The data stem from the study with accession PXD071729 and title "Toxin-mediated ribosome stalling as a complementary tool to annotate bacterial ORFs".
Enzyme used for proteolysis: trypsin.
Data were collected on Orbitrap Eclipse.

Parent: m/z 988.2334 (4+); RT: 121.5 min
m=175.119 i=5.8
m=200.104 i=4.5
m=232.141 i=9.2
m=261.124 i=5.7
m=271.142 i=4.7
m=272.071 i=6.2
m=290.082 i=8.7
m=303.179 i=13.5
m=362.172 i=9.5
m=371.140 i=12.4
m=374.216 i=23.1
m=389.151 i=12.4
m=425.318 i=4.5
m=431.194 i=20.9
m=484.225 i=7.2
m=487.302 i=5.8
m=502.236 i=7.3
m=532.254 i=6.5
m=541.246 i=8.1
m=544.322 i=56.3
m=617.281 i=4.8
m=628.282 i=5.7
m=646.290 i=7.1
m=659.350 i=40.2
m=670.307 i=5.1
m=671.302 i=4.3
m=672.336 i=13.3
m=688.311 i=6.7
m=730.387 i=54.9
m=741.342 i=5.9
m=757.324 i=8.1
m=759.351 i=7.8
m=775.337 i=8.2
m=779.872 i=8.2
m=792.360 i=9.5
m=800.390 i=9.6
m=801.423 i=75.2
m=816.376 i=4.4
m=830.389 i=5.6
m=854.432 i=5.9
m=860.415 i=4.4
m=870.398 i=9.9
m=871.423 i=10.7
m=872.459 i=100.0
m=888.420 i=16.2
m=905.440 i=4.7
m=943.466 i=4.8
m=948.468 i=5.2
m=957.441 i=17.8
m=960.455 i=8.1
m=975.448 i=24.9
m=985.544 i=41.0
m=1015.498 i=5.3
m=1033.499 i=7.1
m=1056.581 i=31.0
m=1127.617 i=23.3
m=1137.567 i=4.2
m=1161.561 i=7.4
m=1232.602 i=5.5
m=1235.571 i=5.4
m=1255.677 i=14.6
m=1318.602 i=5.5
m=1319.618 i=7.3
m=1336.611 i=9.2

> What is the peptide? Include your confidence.
EC(cam)VLGSELSPYTPAFDLQQAC(cam)GTGLQAAIAAADGIAAGR
Certainty: 99%

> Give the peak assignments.
872.459: y10+
801.423: y9+
544.322: y6+
730.387: y8+
985.544: y11+
659.350: y7+
1056.581: y12+
975.448: b9+
1127.617: y13+
374.216: y4+
431.194: int. PAFD
957.441: b9-H2O+
888.420: b8+
1255.677: y14+
303.179: y3+
672.336: int. PAFDLQ
389.151: b3+
371.140: b3-H2O+
870.398: b8-H2O+
362.172: int. PYT
1336.611: b12+
232.141: y2+
290.082: b2+
775.337: b7+
541.246: b5-H2O+
757.324: b7-H2O+
502.236: b4+
484.225: b4-H2O+
646.290: b6+
272.071: b2-H2O+
487.302: y5+
175.119: y1+
628.282: b6-H2O+
261.124: int. PY
1318.602: b12-H2O+
1235.571: b11+
271.142: int. QAA
200.104: int. QA
860.415: a8+

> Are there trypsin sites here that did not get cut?
Zero missed sites.